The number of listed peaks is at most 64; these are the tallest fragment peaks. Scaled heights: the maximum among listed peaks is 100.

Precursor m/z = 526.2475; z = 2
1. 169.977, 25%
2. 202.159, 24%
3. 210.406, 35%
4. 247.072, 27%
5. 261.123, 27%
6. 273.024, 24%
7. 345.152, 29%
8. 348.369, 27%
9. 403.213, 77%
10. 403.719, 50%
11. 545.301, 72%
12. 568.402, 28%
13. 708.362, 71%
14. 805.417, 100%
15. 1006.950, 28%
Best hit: MDPYEQIR
Probability correct: 0.90
Modified residues: none
Molecular formula: C45H70N12O15S
Calculated monoisotopic mass: 1050.4804 Da
Backbone bonds with an ion: 3 of 7
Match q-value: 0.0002
Protein: Resolvase HTH domain-containing protein (CPZ25_005290, A0A4V1GLS1)
Position in protein: 1-8
Species: Eubacterium maltosivorans
Peak identities:
1. 169.977, 25% = ?
2. 202.159, 24% = ?
3. 210.406, 35% = ?
4. 247.072, 27% = b2
5. 261.123, 27% = internal PY
6. 273.024, 24% = ?
7. 345.152, 29% = ?
8. 348.369, 27% = ?
9. 403.213, 77% = y6++
10. 403.719, 50% = ?
11. 545.301, 72% = y4
12. 568.402, 28% = ?
13. 708.362, 71% = y5
14. 805.417, 100% = y6
15. 1006.950, 28% = ?

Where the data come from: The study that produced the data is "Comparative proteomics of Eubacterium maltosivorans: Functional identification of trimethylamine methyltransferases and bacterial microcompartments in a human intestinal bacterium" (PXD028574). The sample was taken from Eubacterium maltosivorans. Experimental condition: material: cells; medium: basal medium with 2.5 g/L peptone and 2.5 g/L yeast extract; time: late exponential phase. The enzyme used for digestion was trypsin. How were the spectra acquired? On Orbitrap Exploris 480, using HCD.